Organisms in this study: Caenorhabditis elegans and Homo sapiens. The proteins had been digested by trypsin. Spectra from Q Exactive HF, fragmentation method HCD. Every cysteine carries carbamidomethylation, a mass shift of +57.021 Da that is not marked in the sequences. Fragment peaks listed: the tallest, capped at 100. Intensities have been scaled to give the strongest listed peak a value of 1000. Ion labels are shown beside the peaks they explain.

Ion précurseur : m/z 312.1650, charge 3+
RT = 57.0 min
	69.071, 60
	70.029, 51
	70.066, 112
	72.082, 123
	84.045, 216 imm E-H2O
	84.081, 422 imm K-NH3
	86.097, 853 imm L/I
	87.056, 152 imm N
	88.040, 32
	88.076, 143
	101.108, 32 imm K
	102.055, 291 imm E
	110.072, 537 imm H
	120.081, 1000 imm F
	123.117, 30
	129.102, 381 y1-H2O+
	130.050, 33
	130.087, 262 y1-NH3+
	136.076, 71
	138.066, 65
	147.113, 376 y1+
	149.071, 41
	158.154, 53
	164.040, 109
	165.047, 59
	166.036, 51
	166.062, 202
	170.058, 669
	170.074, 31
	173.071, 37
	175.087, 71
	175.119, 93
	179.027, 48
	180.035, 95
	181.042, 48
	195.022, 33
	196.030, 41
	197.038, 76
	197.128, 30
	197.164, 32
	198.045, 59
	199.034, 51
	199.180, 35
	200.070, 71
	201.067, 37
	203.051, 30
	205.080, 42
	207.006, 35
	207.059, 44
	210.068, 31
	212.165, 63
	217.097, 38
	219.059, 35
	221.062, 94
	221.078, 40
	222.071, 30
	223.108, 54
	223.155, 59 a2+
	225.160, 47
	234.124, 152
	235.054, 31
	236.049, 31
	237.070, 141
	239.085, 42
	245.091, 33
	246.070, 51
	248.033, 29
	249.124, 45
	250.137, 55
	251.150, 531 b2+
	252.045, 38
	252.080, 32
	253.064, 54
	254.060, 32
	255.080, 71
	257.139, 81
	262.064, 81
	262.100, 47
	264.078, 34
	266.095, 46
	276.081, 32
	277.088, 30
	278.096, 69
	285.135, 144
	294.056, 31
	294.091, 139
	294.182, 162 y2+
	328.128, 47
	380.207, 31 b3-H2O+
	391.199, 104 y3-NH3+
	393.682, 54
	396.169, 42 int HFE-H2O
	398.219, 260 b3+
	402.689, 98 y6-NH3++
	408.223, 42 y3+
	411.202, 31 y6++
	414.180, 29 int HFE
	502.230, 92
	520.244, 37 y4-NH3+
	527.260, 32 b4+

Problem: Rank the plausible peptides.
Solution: IHFENFK
Match confidence: 99%

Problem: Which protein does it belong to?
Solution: Galectin (lec-11, Q94215, Caenorhabditis elegans), residues 138 to 144.